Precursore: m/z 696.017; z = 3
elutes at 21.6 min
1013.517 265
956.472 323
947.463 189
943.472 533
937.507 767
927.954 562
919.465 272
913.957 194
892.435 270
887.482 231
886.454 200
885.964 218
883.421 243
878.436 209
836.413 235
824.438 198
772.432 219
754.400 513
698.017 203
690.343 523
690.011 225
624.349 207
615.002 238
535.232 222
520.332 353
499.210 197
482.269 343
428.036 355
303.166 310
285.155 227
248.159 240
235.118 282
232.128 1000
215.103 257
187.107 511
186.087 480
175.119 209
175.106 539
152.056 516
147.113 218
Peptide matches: none found

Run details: The sample under study is from Caulobacter vibrioides NA1000. Protease: trypsin. Instrument: Q Exactive, HCD.